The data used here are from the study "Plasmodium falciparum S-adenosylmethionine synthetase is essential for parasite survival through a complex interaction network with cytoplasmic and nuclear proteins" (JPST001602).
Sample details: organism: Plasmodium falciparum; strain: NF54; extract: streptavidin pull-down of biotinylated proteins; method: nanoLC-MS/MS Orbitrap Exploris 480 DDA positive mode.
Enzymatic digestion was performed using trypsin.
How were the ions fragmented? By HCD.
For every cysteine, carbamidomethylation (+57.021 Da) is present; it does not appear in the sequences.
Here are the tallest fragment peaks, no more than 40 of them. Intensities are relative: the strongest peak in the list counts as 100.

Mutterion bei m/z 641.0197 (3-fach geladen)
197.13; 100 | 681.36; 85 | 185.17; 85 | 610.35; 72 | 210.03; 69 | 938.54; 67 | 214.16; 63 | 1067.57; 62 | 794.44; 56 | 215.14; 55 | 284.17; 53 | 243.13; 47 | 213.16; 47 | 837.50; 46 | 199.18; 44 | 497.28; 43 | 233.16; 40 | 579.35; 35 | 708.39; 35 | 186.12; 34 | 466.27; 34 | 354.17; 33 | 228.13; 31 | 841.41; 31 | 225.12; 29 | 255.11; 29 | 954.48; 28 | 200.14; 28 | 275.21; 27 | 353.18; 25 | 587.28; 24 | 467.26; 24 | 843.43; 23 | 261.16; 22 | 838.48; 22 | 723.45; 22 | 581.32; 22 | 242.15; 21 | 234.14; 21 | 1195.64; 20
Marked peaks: a2+ (214.16) | b2-NH3+ (225.12) | b2+ (242.15) | y2+ (284.17) | b3-H2O+ (353.18) | b3-NH3+ (354.17) | b4-H2O+ (466.27) | y4+ (497.28) | b5-H2O+ (579.35) | b6-H2O+ (708.39) | y6+ (723.45) | y7+ (837.50) | y8+ (938.54) | y10+ (1195.64)
Candidates:
1. QIEILEEQTNILNVHK, 90%
Modifications: none
Formula: C84H141N23O28
Calculated monoisotopic mass: 1920.0316 Da
Precursor error: +2.9 ppm
Matched intensity: 32%
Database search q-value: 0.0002